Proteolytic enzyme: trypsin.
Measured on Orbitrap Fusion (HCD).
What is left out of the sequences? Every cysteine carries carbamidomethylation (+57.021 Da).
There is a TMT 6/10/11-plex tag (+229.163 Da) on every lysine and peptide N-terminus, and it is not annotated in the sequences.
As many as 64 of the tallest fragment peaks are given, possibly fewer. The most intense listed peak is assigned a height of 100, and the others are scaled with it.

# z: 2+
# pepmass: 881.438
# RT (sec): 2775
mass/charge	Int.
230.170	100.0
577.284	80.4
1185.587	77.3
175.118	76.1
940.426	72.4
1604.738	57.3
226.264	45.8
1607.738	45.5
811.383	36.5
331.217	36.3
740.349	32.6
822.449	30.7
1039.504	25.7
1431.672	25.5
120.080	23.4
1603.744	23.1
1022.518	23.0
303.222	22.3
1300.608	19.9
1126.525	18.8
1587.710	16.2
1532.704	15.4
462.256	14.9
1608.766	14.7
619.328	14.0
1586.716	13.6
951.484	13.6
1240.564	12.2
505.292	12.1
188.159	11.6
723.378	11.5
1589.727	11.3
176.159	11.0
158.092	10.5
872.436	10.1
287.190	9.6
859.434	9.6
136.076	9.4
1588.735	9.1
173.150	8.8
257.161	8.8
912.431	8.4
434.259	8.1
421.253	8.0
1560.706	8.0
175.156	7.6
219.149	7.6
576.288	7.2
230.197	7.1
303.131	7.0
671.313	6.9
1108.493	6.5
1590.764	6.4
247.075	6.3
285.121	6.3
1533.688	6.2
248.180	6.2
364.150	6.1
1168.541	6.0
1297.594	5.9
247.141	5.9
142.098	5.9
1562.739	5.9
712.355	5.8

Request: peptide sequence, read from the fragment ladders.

Precursor (2+) at m/z 881.438: neutral mass 1760.861 Da.

The y ions, taken from the C-terminus, build up from water plus a proton (19.018):
y1 175.118: +156.100 = R
y3 421.253: +246.135 = a gap that may be F + V (this step gives no order)
y(n) 723.378: +302.125 = a stretch of undetermined residues
y(n) 822.449: +99.071 = V
y(n) 951.484: +129.035 = E
y(n) 1022.518: +71.034 = A
y(n) 1185.587: +163.069 = Y
y(n) 1300.608: +115.021 = D
Last y ion to whole peptide (MH+): 461.26 = a gap that may be M + T, after taking off the terminal +229.16 (this step gives no order)

b series, N-terminal end first, starting from the mass of a proton (1.007):
b1 331.217: +330.210 = T with the terminal +229.16
b2 462.256: +131.039 = M
b3 577.284: +115.028 = D
b4 740.349: +163.065 = Y
b5 811.383: +71.034 = A
b6 940.426: +129.043 = E
b7 1039.504: +99.078 = V
b8 1126.525: +87.021 = S
b9 1240.564: +114.039 = N

The complement of y 421.253 lies 101.06 from b 1240.564: T

So far the sequence reads TMDYAEVSNT(246.135 Da)R, with masses in place of the unread parts.

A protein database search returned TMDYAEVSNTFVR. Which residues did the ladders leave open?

The gap of 246.135 is FV, calculated 246.137.
The whole peptide comes to 1760.861 Da, against 1760.861 measured.

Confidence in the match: 0.99
Peaks accounted for:
230.170 cleaved tag
577.284 b3
1185.587 y10
175.118 y1
940.426 b6
811.383 b5
331.217 b1
740.349 b4
822.449 y7
1039.504 b7
1431.672 y12
120.080 imm F
1022.518 y9
303.222 a1
1300.608 y11
1126.525 b8
462.256 b2
619.328 y5-NH3
951.484 y8
1240.564 b9
723.378 y6
158.092 y1-NH3
872.436 precursor-H2O²⁺
136.076 imm Y
257.161 y2-NH3
912.431 a6
434.259 a2
421.253 y3
303.131 SNT internal
247.075 MD internal
364.150 YAE internal
1168.541 y10-NH3
712.355 a4